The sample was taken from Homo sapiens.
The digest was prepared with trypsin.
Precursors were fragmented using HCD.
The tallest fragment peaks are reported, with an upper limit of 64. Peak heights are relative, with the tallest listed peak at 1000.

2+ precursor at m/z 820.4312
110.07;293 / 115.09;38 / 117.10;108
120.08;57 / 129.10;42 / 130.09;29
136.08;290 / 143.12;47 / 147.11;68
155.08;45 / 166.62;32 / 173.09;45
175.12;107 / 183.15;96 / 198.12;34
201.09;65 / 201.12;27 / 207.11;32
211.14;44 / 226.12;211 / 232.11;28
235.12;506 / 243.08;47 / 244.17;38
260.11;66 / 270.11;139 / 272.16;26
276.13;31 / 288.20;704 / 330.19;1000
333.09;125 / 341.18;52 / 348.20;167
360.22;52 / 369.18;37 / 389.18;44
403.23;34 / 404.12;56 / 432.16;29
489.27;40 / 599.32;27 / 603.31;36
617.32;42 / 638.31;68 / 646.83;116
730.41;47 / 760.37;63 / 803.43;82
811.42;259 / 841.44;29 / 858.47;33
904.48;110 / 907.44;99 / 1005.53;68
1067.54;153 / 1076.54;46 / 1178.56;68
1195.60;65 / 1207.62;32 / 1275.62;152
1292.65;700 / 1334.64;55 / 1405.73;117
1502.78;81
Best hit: HPLPQYTSLAEDLR, probability 99%
Modified residues: none | Chemical formula: C73H114N20O23 | Theoretical neutral mass: 1638.8366 Da | Mass error: +6.9 ppm | Measured neutral mass: 1638.848 Da | Residues whose order the peaks leave open: S8-L9, A10-E11
Peak assignments: y(1) +R 175.12, y(2) +L 288.20, y(3) +D 403.23, y(5) +AE 603.31, y(7) +SL 803.43, y(8) +T 904.48, y(9) +Y 1067.54, y(10) +Q 1195.60, y(11) +P 1292.65, y(11)^2 646.83, y(12) +L 1405.73, y(13) +P 1502.78, b(2) +HP 235.12, b(3) +L 348.20, y(10)-NH3 1178.56, y(11)-NH3 1275.62, y(11)-NH3^2 638.31, b(3)-H2O 330.19, b(12)-H2O 1334.64, prec-H2O^2 811.42, int AE-CO 173.09, int PL-CO 183.15, int PQ-CO 198.12, int AE 201.09, int SL 201.12, int PL 211.14, int PQ 226.12, int SLA 272.16, int PQY 389.18, int PLPQY 599.32, immonium H 110.07, immonium Y 136.08